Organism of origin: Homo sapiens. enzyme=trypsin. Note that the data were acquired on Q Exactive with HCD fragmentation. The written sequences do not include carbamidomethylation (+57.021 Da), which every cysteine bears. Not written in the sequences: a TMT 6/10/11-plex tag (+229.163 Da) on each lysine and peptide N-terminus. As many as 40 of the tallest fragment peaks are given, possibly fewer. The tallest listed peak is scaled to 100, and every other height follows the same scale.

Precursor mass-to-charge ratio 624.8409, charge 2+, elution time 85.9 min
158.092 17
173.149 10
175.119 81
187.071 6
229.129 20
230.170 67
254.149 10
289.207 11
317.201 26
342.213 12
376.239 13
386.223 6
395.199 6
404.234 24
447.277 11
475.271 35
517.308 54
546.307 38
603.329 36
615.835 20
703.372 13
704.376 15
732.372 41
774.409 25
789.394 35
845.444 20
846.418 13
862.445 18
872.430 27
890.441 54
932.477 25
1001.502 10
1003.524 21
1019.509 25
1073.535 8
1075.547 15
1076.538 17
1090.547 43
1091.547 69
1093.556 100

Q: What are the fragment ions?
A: 175.119 is y1 +R | 517.308 is y5 | 703.372 is y7 +GE | 774.409 is y8 +A | 845.444 is y9 +A | 932.477 is y10 +S | 317.201 is b1 +S | 404.234 is b2 +S | 475.271 is b3 +A | 546.307 is b4 +A | 603.329 is b5 +G | 732.372 is b6 +E | 789.394 is b7 +G | 890.441 is b8 +T | 1003.524 is b9 +L | 158.092 is y1-NH3 | 229.129 is y2-NH3 | 342.213 is y3-NH3 | 386.223 is b2-H2O | 872.430 is b8-H2O | 289.207 is a1 | 376.239 is a2 | 447.277 is a3 | 704.376 is a6 | 862.445 is a8 | 615.835 is p-H2O 2+ | 187.071 is GE internal | 230.170 is tag ion

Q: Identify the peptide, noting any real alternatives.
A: SSAAGEGTLAR (99%)